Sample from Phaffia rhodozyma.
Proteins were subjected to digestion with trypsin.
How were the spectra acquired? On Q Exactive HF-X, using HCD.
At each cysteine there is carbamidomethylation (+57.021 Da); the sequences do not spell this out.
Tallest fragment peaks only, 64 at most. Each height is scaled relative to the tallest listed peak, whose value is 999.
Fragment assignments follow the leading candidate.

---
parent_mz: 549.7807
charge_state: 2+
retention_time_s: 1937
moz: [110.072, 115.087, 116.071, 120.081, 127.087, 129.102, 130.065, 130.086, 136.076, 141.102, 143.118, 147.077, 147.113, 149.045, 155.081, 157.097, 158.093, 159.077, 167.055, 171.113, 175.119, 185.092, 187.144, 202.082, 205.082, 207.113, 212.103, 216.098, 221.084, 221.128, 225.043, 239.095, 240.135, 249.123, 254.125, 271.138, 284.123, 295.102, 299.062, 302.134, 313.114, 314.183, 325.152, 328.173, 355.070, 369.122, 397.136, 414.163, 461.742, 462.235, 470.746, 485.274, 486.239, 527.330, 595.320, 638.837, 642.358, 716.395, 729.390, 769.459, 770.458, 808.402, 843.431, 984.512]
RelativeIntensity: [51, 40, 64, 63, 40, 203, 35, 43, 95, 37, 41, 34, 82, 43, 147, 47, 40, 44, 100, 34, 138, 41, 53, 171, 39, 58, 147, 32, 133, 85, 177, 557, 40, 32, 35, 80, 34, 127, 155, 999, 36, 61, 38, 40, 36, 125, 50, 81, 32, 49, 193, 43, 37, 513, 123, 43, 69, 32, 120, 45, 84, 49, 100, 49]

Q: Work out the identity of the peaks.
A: 175.119: y1 +R | 527.330: y5 | 642.358: y6 +D | 729.390: y7 +S | 843.431: y8 +N | 470.746: y9 2+ +P | 159.077: b2 +TG | 158.093: y1-NH3 | 461.742: y9-H2O 2+ | 462.235: y9-NH3 2+ | 414.163: internal PNSD

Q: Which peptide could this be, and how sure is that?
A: TGPNSDPLAAR (confidence 99%)

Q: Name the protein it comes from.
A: Uncharacterized conserved protein (A0A0F7SRD1), residues 140 to 150.

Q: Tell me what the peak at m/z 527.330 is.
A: m/z 527.330 is identified as y5, representing the last 5 residues (PLAAR), charge 1+.

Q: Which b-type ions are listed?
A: b2.

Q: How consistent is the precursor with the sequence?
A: Calculated m/z 549.7805 implies an error of +0.3 ppm.